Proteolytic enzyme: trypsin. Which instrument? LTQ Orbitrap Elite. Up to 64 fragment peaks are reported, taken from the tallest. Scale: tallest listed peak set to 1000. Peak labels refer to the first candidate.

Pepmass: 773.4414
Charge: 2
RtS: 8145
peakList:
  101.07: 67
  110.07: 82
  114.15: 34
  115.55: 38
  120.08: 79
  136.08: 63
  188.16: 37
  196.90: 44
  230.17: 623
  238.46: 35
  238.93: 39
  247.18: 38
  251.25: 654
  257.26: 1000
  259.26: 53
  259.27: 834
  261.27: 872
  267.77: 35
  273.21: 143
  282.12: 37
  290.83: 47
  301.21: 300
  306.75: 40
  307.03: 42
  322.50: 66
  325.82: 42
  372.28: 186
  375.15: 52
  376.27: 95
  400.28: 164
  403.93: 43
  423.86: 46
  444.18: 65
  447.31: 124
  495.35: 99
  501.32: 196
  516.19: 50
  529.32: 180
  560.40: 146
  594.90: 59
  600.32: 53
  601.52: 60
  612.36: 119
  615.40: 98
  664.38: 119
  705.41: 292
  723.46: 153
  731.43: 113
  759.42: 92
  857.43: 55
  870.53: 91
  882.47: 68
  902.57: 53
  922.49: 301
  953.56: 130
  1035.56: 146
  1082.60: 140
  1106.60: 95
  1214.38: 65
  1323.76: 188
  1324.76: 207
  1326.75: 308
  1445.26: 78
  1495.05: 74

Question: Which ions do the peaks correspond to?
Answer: 120.08 [imm F]; 136.08 [imm Y]; 230.17 [tag ion]; 273.21 [a1]; 301.21 [b1]; 372.28 [a2]; 376.27 [y1]; 400.28 [b2]; 447.31 [y2]; 501.32 [a3]; 529.32 [b3]; 560.40 [y3]; 612.36 [b4-CH4SO]; 723.46 [y4]; 759.42 [b5-CH4SO]; 870.53 [y5]; 922.49 [b6-CH4SO]; 953.56 [y6-CH4SO]; 1082.60 [y7-CH4SO]; 1106.60 [b8-CH4SO]

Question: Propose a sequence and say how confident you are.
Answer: [TMT6plex]-AVEM[Oxidation]FYLAK[TMT6plex]
Assignment confidence: secure